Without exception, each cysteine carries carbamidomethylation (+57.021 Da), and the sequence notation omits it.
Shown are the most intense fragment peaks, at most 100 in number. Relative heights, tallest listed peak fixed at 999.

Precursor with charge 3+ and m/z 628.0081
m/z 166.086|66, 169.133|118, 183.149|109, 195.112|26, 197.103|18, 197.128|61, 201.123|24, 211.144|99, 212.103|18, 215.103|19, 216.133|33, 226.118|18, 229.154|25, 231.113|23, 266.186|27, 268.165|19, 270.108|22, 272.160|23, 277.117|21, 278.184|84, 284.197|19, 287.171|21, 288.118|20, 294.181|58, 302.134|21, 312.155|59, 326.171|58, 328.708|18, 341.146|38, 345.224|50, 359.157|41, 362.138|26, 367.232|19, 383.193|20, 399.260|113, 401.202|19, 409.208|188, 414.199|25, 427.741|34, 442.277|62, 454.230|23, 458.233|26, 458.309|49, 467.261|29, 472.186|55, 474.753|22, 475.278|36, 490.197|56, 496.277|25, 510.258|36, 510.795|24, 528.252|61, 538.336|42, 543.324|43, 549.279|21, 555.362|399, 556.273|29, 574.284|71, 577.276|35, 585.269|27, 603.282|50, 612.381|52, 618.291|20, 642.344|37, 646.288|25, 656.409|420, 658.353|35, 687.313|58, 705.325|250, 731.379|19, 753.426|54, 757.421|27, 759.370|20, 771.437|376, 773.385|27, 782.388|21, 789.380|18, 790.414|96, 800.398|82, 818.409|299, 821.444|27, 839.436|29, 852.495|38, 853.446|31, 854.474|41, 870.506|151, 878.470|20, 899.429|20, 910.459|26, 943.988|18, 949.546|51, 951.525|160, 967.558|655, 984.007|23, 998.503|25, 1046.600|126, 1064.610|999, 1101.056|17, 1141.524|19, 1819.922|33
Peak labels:
345.224: y3+
458.309: y4+
555.362: y5+
278.184: y5++
656.409: y6+
328.708: y6++
771.437: y7+
870.506: y8+
967.558: y9+
1064.610: y10+
216.133: b2+
287.171: b3+
574.284: b6+
705.325: b7+
818.409: b8+
458.233: b9++
538.336: y5-NH3+
753.426: y7-H2O+
852.495: y8-H2O+
949.546: y9-H2O+
475.278: y9-H2O++
1046.600: y10-H2O+
556.273: b6-H2O+
687.313: b7-H2O+
800.398: b8-H2O+
790.414: a8+
169.133: PV-CO internal
183.149: IP-CO internal
195.112: PP internal
197.128: PV internal
211.144: IP internal
215.103: VD internal
268.165: PIG internal
270.108: GTE-H2O internal
288.118: GTE internal
294.181: PPV internal
312.155: PVD internal
359.157: AGTE internal
362.138: TEM internal
409.208: PPVD internal
510.258: PPVDT internal
Best match: SKAGTEMIPPVDTPIGRL - 0.99
Chemical formula: C82H140N22O26S
Calculated mass: 1881.0030 Da
Mass error: -0.3 ppm
From protein: Nitrilase and fragile histidine triad fusion protein NitFhit (nft-1, O76463)
Residues: 147-164
Taxon: Caenorhabditis elegans
Neutral mass: 1881.002 Da

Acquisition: The sample was prepared from Caenorhabditis elegans. Sample details: strain: syp-4::ha(ie29); gfp::cosa-1(meIs8); genotype: HA-tagged SYP-4, GFP-tagged COSA-1; material: meiotic nuclei from germline; time: young adult (48 hours after L1); medium: peptone-enriched nematode growth medium with E. coli OP50; treatment: bait: anti-HA antibody (SYP-4::HA); extract: anti-HA immunoprecipitation, in-gel digestion. Proteolysis: chymotrypsin.